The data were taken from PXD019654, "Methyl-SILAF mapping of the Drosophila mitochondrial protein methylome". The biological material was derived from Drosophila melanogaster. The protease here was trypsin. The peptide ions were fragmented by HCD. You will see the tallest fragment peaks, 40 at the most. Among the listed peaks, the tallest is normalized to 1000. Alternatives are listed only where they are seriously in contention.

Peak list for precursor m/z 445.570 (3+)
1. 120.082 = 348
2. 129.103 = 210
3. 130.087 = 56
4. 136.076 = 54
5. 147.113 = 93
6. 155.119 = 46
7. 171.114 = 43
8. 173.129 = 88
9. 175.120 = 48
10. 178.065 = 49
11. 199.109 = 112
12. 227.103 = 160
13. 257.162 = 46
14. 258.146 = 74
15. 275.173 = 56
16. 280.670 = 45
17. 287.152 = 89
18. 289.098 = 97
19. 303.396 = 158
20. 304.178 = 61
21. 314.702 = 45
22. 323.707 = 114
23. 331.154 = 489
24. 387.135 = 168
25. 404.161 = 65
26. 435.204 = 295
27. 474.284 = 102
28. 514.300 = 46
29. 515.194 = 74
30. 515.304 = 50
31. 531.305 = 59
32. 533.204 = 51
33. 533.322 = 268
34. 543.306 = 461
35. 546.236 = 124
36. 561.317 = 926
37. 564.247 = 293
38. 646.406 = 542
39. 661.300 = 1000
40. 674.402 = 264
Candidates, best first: {"FRGLSIPEC(+57.02)QK": 0.99}
Mods: carbamidomethylation on C9
Formula: C58H95N17O17S
Theoretical neutral mass: 1333.6813 Da
Backbone bonds with an ion: 8 of 10
Explained peaks: 120.082: imm. F, 129.103: y1-H2O, 130.087: y1-NH3, 147.113: y1, 171.114: internal GL, 199.109: internal PE-CO, 227.103: internal PE, 257.162: y2-H2O, 258.146: y2-NH3, 275.173: y2, 287.152: b2-NH3, 289.098: internal C(+57.02)Q, 304.178: b2, 331.154: y5²⁺, 387.135: internal PEC(+57.02), 435.204: y3, 474.284: b4, 515.194: internal PEC(+57.02)Q, 533.322: a5, 543.306: b5-H2O, 546.236: y4-H2O, 561.317: b5, 564.247: y4, 646.406: a6, 661.300: y5, 674.402: b6